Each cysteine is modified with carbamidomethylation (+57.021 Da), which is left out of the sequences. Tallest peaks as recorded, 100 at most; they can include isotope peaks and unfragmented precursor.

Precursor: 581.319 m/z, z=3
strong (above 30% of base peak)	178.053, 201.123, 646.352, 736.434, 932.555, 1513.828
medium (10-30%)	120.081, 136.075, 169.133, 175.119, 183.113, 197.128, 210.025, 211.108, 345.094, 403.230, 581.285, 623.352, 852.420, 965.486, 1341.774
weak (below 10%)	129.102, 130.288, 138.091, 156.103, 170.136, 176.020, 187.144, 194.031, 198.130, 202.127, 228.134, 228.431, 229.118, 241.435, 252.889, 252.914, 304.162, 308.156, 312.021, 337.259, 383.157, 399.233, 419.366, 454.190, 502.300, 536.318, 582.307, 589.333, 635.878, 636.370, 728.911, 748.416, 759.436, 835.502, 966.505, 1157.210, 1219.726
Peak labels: 1513.828 is y(14)+ | 646.352 is y(6)+ | 201.123 is a(2)+ | 1341.774 is y(12)+ | 852.420 is b(8)-H2O+ | 175.119 is y(1)+ | 403.230 is y(3)+ | 211.108 is b(2)-H2O+ | 759.436 is y(7)+ | 635.878 is y(11)++ | 229.118 is b(2)+ | 589.333 is y(5)+ | 383.157 is b(4)-H2O+ | 728.911 is y(13)++ | 748.416 is y(14)-H2O++ | 399.233 is internal LRE | 202.127 is a(2)+ 13C | 502.300 is y(4)+ | 454.190 is b(5)-H2O+ | 304.162 is y(2)+
Best candidate: EVGDALRELLGSVVER - 0.99
Modifications: none | Explained intensity: 43% | Backbone bonds with an ion: 11 of 15

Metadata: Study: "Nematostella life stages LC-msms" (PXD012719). Sample origin: Nematostella vectensis. enzyme=trypsin. Acquired on Q Exactive. Fragments with a clear isotope pattern were recalculated as singly charged ions.